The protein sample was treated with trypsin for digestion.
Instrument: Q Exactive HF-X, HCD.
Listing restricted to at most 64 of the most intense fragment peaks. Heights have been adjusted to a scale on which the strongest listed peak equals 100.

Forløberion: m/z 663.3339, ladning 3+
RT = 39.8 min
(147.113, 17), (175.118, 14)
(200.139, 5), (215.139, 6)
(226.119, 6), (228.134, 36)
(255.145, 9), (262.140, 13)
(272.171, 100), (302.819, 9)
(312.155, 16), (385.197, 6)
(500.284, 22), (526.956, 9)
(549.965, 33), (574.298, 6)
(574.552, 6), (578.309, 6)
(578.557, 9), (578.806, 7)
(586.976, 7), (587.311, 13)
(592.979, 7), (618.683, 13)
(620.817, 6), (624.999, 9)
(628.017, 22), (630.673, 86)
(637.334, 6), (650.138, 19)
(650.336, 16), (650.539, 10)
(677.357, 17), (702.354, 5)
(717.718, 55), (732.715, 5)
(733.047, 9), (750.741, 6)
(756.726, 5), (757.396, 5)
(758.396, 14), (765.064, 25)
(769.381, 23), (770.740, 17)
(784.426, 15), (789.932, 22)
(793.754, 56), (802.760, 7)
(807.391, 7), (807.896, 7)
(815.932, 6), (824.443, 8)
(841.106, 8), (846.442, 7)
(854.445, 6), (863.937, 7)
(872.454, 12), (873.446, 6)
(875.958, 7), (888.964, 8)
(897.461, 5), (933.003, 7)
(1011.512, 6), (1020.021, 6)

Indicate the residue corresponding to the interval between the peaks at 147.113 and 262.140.
Observed 115.027, residue mass 115.027, matched to aspartate (D).

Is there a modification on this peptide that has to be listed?
Yes, modified as follows: phosphorylation on S3.

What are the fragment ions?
[(147.11, "y1 +K"), (262.14, "y2 +D"), (757.40, "y7"), (854.45, "y8 +P"), (620.82, "y11^2+ +ERT"), (677.36, "y12^2+ +L"), (789.93, "y14^2+ +PK"), (526.96, "y14^3+"), (873.45, "y15^2+ +S(ph)"), (807.39, "b14^2+"), (863.94, "b15^2+ +I"), (824.44, "y15-98^2+"), (888.96, "y16-98^2+"), (312.16, "b3-98"), (758.40, "b14-98^2+"), (872.45, "b16-98^2+"), (215.14, "a2"), (630.67, "prec-98^3+"), (500.28, "internal LERT"), (807.90, "b14^2+ isotope")]

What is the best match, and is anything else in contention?
IES(ph)PKLERTPNGPNIDK 98%